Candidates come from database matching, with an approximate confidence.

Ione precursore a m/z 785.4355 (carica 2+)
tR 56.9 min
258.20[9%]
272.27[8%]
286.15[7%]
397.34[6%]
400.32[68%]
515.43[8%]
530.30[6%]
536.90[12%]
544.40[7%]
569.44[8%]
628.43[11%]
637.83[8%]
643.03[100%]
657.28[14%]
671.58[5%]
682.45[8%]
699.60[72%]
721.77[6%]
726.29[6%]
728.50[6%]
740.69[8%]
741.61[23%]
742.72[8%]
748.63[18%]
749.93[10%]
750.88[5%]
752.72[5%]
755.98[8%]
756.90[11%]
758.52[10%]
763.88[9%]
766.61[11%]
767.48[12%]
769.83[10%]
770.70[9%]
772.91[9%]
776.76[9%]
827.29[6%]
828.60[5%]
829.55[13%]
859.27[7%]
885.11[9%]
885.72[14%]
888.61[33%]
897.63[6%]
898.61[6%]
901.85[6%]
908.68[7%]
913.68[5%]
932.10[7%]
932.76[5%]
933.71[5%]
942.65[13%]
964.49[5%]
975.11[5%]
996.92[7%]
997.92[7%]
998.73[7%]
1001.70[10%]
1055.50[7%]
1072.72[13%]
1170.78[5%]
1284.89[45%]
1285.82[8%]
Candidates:
1. [Carbamidomethyl]-DLPDALFIIDPRK [80%]
2. D[Carbamidomethyl]LPDALFIIDPRK [10%]
Species: Bacillus subtilis
Peak annotations, assuming the first: 400.32 y3+; 515.43 y4+; 628.43 y5+; 741.61 y6+; 888.61 y7+; 1001.70 y8+; 1072.72 y9+; 536.90 y9++; 1284.89 y11+; 643.03 y11++; 699.60 y12++; 286.15 b2+; 569.44 b5+; 682.45 b6+; 829.55 b7+; 942.65 b8+; 258.20 a2+; 776.76 prec-H2O++; 742.72 y6+ 13C; 1285.82 y11+ 13C

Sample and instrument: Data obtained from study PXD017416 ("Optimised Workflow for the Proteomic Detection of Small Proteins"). Sample organism: Bacillus subtilis subsp. subtilis str. 168. Conditions of this sample: strain: 168 trp+; material: cells (intracellular proteins); extract: Lys-C digest; method: LTQ Orbitrap Elite, CID. Fragmentation: CID. The fragment scans are low resolution (about ±0.5 m/z).